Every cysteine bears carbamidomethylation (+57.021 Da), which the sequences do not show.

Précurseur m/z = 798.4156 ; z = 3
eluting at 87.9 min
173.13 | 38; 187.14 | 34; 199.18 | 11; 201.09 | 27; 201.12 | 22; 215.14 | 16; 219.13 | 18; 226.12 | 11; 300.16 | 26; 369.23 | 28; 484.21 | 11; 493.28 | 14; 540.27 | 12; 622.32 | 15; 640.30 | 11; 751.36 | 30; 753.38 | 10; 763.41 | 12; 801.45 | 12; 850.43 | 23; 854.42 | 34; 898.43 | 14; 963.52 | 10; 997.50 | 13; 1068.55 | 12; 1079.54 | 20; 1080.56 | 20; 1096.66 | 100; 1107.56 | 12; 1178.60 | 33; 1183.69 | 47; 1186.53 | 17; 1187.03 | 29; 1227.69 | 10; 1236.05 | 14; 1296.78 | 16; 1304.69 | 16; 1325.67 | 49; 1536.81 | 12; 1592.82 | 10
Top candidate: TLTLCHQPGAVFPLGPQEEVLS [very likely]
Modifications: only the fixed ones | Molecular formula: C107H169N27O33S | Error: +6.4 ppm | Matched intensity: 36% | Bonds covered: 7 of 21 | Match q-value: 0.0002 | Protein match: E3 ubiquitin-protein ligase TRIM65 (TRIM65, Q6PJ69) | Residues: 496-517 | Organism: Homo sapiens
Peaks accounted for:
173.13 | 38 [?]; 187.14 | 34 [a2]; 199.18 | 11 [?]; 201.09 | 27 [?]; 201.12 | 22 [y2-H2O]; 215.14 | 16 [b2]; 219.13 | 18 [y2]; 226.12 | 11 [int PGA]; 300.16 | 26 [?]; 369.23 | 28 [?]; 484.21 | 11 [int PQEE]; 493.28 | 14 [int PLGPQ]; 540.27 | 12 [b10 2+]; 622.32 | 15 [int PLGPQE]; 640.30 | 11 [?]; 751.36 | 30 [?]; 753.38 | 10 [?]; 763.41 | 12 [?]; 801.45 | 12 [?]; 850.43 | 23 [?]; 854.42 | 34 [b7]; 898.43 | 14 [?]; 963.52 | 10 [?]; 997.50 | 13 [?]; 1068.55 | 12 [y10]; 1079.54 | 20 [b10]; 1080.56 | 20 [?]; 1096.66 | 100 [?]; 1107.56 | 12 [?]; 1178.60 | 33 [b11]; 1183.69 | 47 [?]; 1186.53 | 17 [?]; 1187.03 | 29 [?]; 1227.69 | 10 [?]; 1236.05 | 14 [?]; 1296.78 | 16 [?]; 1304.69 | 16 [?]; 1325.67 | 49 [b12]; 1536.81 | 12 [?]; 1592.82 | 10 [b15]

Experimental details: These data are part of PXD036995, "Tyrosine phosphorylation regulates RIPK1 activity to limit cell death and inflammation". The material is from Homo sapiens. Sample conditions: strain: HEK293T; material: cells; genotype: overexpression of Flag-tagged human RIPK1; treatment: anti-Flag pull-down of Flag-RIPK1; extract: anti-Flag immunoprecipitate, in-gel tryptic digest. Proteolysis was carried out with trypsin. MS/MS on Orbitrap Fusion, fragmentation by HCD.